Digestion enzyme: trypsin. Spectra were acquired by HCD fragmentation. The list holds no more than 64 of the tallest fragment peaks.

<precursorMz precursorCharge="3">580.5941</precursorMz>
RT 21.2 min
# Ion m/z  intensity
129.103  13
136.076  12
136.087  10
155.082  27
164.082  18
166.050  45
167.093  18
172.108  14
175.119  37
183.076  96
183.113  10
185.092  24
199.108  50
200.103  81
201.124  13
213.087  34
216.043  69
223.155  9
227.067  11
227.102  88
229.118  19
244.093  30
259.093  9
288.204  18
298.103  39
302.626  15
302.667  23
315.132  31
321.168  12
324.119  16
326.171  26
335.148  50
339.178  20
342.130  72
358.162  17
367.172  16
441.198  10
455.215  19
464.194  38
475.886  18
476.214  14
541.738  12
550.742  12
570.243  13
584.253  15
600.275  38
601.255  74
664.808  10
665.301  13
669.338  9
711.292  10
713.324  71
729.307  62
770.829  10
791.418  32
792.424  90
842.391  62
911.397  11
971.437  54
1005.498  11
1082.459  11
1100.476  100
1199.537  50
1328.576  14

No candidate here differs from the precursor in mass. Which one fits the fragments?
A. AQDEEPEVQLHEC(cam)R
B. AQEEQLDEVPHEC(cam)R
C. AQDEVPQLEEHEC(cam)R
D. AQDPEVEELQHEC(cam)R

AQDPEVEELQHEC(cam)R, labeled D.

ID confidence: 99%
Marked peaks: 1100.476 [y8] | 183.076 [b2-NH3] | 227.102 [internal PE] | 200.103 [b2] | 601.255 [y4] | 342.130 [internal DPE] | 713.324 [y11²⁺] | 842.391 [y6] | 729.307 [y5] | 971.437 [y7] | 199.108 [internal PE-CO] | 335.148 [y2] | 1199.537 [y9] | 298.103 [b3-NH3] | 600.275 [y9²⁺] | 464.194 [y3] | 175.119 [y1] | 213.087 [internal DP] | 315.132 [b3] | 244.093 [internal QD] | 326.171 [internal PEV] | 185.092 [internal DP-CO] | 229.118 [internal EV] | 455.215 [internal PEVE] | 475.886 [y11³⁺] | 358.162 [internal EVE] | 324.119 [internal DPE-H2O] | 584.253 [internal PEVEE] | 172.108 [a2] | 1328.576 [y10] | 201.124 [internal EV-CO] | 541.738 [y8-H2O²⁺] | 550.742 [y8²⁺] | 1082.459 [y8-H2O] | 711.292 [y5-H2O] | 770.829 [y12²⁺] | 664.808 [y10²⁺] | 441.198 [internal DPEV] | 259.093 [internal EE]